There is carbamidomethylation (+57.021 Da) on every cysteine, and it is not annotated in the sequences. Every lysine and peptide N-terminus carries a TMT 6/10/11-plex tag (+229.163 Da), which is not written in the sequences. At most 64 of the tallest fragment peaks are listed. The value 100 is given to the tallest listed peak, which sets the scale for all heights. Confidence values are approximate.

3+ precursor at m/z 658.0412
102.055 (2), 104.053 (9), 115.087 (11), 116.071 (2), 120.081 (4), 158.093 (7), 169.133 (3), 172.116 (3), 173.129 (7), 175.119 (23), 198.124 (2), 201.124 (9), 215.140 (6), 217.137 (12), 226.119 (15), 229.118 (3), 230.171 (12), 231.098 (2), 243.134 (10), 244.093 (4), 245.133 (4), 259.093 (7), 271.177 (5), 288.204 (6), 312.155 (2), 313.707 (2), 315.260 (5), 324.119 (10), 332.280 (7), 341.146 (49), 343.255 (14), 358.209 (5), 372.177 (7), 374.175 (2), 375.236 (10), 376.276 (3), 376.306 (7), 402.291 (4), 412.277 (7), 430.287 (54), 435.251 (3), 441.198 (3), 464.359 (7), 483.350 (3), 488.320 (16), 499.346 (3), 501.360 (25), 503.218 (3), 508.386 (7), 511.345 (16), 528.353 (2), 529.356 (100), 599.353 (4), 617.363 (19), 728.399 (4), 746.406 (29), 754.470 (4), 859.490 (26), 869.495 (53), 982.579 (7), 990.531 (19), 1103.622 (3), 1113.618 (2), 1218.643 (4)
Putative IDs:
  LSVPQDLMIEELSLR (0.99)
PTMs: only the fixed ones
Molecular formula: C84[13C]4H151N20[15N]O27S
Error: +5.3 ppm
Share of listed intensity explained: 89%
Backbone bonds with an ion: 13 of 14
Taxon: Mus musculus
Observed mass: 1971.102 Da
Fragment matches:
102.055 → immonium E
104.053 → immonium M
158.093 → y_1-NH3
173.129 → internal LS-CO
175.119 → y_1
198.124 → internal PQ-CO
201.124 → internal LS
215.140 → internal IE-CO
217.137 → internal LM-CO
226.119 → internal PQ
229.118 → internal DL
230.171 → tag ion
231.098 → internal EE-CO
243.134 → internal IE
244.093 → internal QD
245.133 → internal LM
259.093 → internal EE
271.177 → y_2-NH3
288.204 → y_2
315.260 → a_1
341.146 → internal PQD
343.255 → b_1
358.209 → y_3-NH3
372.177 → internal IEE
374.175 → internal MIE
375.236 → y_3
402.291 → a_2
412.277 → b_2-H2O
430.287 → b_2
488.320 → y_4
501.360 → a_3
503.218 → internal MIEE
511.345 → b_3-H2O
529.356 → b_3
599.353 → y_5-H2O
617.363 → y_5
728.399 → y_6-H2O
746.406 → y_6
754.470 → b_5
859.490 → y_7
869.495 → b_6
982.579 → b_7
990.531 → y_8
1103.622 → y_9
1113.618 → b_8
1218.643 → y_10

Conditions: Biological source: Mus musculus. The protease used was trypsin. Spectra from Q Exactive HF.